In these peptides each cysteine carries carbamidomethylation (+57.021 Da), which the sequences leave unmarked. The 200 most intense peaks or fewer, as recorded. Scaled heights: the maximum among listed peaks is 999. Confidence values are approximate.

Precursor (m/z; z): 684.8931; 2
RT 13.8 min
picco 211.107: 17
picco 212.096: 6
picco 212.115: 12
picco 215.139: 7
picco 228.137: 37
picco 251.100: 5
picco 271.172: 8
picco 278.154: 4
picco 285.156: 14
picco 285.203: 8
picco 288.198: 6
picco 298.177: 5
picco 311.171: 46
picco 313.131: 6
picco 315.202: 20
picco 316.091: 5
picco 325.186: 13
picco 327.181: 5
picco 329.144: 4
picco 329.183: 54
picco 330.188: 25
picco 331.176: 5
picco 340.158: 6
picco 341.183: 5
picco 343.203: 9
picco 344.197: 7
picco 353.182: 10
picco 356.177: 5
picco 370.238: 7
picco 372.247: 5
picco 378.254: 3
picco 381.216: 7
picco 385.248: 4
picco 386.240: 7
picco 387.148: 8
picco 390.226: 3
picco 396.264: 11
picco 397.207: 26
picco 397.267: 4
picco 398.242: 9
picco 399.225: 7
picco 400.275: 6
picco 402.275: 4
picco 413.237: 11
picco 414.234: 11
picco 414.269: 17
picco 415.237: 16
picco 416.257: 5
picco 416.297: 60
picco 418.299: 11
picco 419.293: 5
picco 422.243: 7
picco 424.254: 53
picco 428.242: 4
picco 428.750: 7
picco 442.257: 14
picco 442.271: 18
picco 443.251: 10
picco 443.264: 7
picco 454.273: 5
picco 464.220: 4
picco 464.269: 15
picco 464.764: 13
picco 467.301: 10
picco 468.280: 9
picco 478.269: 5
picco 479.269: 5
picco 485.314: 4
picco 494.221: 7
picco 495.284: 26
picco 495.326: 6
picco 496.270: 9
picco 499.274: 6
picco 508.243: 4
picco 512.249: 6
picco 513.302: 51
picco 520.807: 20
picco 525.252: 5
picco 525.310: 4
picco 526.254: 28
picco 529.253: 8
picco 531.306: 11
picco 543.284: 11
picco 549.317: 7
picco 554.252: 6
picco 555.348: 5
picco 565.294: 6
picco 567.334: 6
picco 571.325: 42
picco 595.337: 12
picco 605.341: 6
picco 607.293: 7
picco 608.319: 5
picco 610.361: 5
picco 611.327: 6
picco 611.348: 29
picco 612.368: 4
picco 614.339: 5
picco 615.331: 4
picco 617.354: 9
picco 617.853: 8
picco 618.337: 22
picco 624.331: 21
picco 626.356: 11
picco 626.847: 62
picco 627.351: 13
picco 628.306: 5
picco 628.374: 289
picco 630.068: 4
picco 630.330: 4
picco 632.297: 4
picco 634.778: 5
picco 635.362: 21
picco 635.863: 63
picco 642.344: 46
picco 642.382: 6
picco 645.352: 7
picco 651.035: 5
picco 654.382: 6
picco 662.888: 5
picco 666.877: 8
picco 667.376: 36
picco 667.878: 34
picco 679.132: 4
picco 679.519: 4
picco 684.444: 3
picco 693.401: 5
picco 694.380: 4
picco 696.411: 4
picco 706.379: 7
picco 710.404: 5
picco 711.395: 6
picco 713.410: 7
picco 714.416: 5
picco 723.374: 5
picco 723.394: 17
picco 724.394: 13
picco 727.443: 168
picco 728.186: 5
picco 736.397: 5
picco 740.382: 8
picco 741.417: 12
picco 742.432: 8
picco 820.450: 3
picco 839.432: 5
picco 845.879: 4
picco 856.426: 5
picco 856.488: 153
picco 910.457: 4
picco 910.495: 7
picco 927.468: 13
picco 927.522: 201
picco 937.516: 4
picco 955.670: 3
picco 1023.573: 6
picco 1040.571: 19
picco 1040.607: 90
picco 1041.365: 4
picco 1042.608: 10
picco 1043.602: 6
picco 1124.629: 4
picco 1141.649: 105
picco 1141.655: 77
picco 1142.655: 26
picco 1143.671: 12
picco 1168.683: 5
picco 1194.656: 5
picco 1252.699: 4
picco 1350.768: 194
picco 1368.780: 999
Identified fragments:
y2	288.198
y3	416.297
y5	628.374
y6	727.443
y7	856.488
y7²⁺	428.750
y8	927.522
y8²⁺	464.269
y9	1040.607
y9²⁺	520.807
y10	1141.655
y10²⁺	571.325
y11²⁺	635.362
b2	228.137
b3	329.183
b4	442.271
b5	513.302
b6	642.344
b7	741.417
b11	1194.656
y2-NH3	271.172
y5-H2O	610.361
y5-NH3	611.348
y8-NH3	910.495
y9-NH3	1023.573
y10-NH3	1124.629
y11-NH3	1252.699
y11-H2O²⁺	626.356
y11-NH3²⁺	626.847
b2-NH3	211.107
b3-H2O	311.171
b4-H2O	424.254
b5-NH3	496.270
b6-H2O	624.331
b7-H2O	723.394
b8-H2O	820.450
a4	414.269
prec	1368.780
TL internal	215.139
PDK internal	341.183
AEVP internal	397.207
LAEV internal	413.237
QTLA internal	414.234
b3 isotope	330.188
y11-NH3²⁺ isotope	627.351
b7-H2O isotope	724.394
y10 isotope	1142.655
Hits:
1. VQTLAEVPDKIR, probability 0.99
Calculated mass: 1367.7773 Da
Backbone bonds with an ion: 10 of 11
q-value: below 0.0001
From protein: Glutamate--tRNA ligase (gltX, B2UN91)
Location: 324-335
Observed mass: 1367.772 Da

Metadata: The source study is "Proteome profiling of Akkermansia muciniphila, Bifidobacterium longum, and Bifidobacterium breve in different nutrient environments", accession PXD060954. The specimen is from Akkermansia muciniphila ATCC BAA-835. Conditions of this sample: strain: ATCC BAA-835; treatment: monoculture; medium: BHI base medium; material: cell pellet; time: 24 h. Digestion protease: trypsin. The spectra were recorded on timsTOF Pro.